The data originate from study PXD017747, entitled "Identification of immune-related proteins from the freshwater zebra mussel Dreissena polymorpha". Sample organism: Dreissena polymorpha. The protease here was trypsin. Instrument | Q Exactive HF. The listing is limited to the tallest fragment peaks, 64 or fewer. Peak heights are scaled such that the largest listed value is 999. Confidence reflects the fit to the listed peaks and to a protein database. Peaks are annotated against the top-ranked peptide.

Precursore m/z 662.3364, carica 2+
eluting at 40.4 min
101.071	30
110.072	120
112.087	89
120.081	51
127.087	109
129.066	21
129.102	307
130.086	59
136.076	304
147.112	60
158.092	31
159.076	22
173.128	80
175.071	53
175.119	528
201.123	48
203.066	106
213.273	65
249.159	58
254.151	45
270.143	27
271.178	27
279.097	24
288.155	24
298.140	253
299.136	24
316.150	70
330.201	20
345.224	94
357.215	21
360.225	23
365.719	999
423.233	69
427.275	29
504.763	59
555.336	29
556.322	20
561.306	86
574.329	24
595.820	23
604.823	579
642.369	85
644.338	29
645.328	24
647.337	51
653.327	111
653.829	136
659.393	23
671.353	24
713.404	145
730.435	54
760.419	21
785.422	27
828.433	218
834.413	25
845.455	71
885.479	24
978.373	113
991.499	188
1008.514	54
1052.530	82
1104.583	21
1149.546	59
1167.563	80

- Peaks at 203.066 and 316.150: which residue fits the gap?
  gap=113.084; residue=leucine or isoleucine (L/I); residue mass=113.084

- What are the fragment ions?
  175.119 is y1 +R, 659.393 is y5, 330.201 is y5(2+), 730.435 is y6 +A, 365.719 is y6(2+), 845.455 is y7 +D, 423.233 is y7(2+), 1008.514 is y8 +Y, 504.763 is y8(2+), 561.306 is y9(2+) +L, 604.823 is y10(2+) +S, 203.066 is b2 +DS, 316.150 is b3 +L, 1149.546 is b10, 158.092 is y1-17, 427.275 is y3-17, 555.336 is y4-17, 642.369 is y5-17, 713.404 is y6-17, 828.433 is y7-17, 991.499 is y8-17, 1104.583 is y9-17, 595.820 is y10-18(2+), 298.140 is b3-18, 175.071 is a2, 288.155 is a3, 653.327 is precursor-18(2+), 653.829 is precursor-17(2+), 159.076 is AS internal, 173.128 is SL-28 internal, 201.123 is SL internal, 279.097 is YD internal, 101.071 is imm. Q, 112.087 is imm. R-17, 136.076 is imm. Y

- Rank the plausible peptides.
  DSLYDASQLRR
Conf.: confident
Competing matches: -

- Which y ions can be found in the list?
  y1, y5, y6, y7, y8, y9 and y10.

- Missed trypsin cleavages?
  Missed sites: 1, after R10.

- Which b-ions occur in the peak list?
  b2, b3 and b10.